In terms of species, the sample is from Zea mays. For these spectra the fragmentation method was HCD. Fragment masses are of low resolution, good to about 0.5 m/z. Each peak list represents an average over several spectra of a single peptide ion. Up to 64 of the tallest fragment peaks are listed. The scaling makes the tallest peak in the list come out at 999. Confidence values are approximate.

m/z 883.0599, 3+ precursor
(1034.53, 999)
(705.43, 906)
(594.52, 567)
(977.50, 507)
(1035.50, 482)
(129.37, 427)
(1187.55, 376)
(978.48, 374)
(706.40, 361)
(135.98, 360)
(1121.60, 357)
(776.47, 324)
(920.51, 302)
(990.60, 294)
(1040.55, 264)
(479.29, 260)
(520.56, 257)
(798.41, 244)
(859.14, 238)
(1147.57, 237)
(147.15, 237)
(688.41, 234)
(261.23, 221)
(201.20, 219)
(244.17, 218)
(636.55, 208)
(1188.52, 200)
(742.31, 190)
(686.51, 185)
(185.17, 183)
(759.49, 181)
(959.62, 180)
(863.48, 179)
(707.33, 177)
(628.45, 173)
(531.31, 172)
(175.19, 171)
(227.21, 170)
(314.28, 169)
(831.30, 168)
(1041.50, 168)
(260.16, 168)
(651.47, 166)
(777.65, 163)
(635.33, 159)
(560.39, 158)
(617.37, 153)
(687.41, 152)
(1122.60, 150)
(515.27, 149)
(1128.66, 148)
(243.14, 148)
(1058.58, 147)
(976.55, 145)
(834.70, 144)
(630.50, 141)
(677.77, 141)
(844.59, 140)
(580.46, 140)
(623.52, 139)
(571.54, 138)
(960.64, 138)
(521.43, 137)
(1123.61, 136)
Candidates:
- KM(ox)DDEYQNFLAELGGGSAPESMNK: 99%
Mods: oxidation on M2; Elemental formula: C111H171N29O42S2; Cleavages seen: 16 of 23; Stretches of unproven order: K1-E5, Q7-N8, L10-A11, P19-E20
Matched peaks:
(1034.53, 999) <y(11)>
(705.43, 906) <y(6)>
(594.52, 567) <b(9)^2+>
(977.50, 507) <y(10)>
(1035.50, 482) <y(11) iso1>
(129.37, 427) <?>
(1187.55, 376) <b(9)>
(978.48, 374) <y(10) iso1>
(706.40, 361) <y(6) iso1>
(135.98, 360) <imm Y>
(1121.60, 357) <?>
(776.47, 324) <y(7)>
(920.51, 302) <y(9)>
(990.60, 294) <?>
(1040.55, 264) <b(8)>
(479.29, 260) <y(4)>
(520.56, 257) <?>
(798.41, 244) <b(6)>
(859.14, 238) <?>
(1147.57, 237) <y(12)>
(147.15, 237) <y(1)>
(688.41, 234) <y(6)-NH3>
(261.23, 221) <y(2)>
(201.20, 219) <?>
(244.17, 218) <y(2)-NH3>
(636.55, 208) <?>
(1188.52, 200) <b(9) iso1>
(742.31, 190) <?>
(686.51, 185) <b(11)^2+>
(185.17, 183) <?>
(759.49, 181) <?>
(959.62, 180) <?>
(863.48, 179) <y(8)>
(707.33, 177) <?>
(628.45, 173) <?>
(531.31, 172) <?>
(175.19, 171) <?>
(227.21, 170) <?>
(314.28, 169) <?>
(831.30, 168) <?>
(1041.50, 168) <b(8) iso1>
(260.16, 168) <?>
(651.47, 166) <?>
(777.65, 163) <y(7) iso1>
(635.33, 159) <b(5)>
(560.39, 158) <?>
(617.37, 153) <b(5)-H2O>
(687.41, 152) <?>
(1122.60, 150) <?>
(515.27, 149) <?>
(1128.66, 148) <b(21)^2+>
(243.14, 148) <?>
(1058.58, 147) <?>
(976.55, 145) <?>
(834.70, 144) <?>
(630.50, 141) <?>
(677.77, 141) <?>
(844.59, 140) <?>
(580.46, 140) <?>
(623.52, 139) <?>
(571.54, 138) <?>
(960.64, 138) <?>
(521.43, 137) <?>
(1123.61, 136) <?>